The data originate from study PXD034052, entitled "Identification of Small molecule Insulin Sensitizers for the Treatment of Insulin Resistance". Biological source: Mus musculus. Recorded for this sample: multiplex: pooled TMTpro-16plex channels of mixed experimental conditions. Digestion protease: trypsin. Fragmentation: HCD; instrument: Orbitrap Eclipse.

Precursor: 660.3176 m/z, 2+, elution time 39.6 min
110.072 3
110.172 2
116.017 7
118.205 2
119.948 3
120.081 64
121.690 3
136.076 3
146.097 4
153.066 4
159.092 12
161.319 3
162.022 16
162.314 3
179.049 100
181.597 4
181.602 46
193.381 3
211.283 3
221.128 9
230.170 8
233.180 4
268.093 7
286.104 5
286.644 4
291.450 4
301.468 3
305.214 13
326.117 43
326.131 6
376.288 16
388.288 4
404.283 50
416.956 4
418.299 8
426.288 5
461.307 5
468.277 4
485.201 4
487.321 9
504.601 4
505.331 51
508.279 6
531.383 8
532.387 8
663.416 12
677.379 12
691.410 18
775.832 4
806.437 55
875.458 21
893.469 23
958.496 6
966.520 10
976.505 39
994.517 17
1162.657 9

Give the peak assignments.
120.08 (imm(F)); 159.09 (imm(W)); 179.05 (y1); 305.21 (whole tag); 326.12 (y2); 376.29 (a1); 404.28 (b1); 487.32 (b2-H2O); 505.33 (b2); 663.42 (a3); 691.41 (b3); 806.44 (b4); 875.46 (b5-H2O); 893.47 (b5); 966.52 (a6); 976.51 (b6-H2O); 994.52 (b6)

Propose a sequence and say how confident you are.
1. (tmtpro)-VTWDSTFC(cam) (99%)

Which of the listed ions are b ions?
b1, b2, b3, b4, b5 and b6.

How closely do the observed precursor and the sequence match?
m/z (calc) = 660.3167; error = +1.4 ppm.

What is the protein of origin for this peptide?
Coronin-1B (Coro1b, Q9WUM3), residues 34 to 41.

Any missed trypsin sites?
No, none.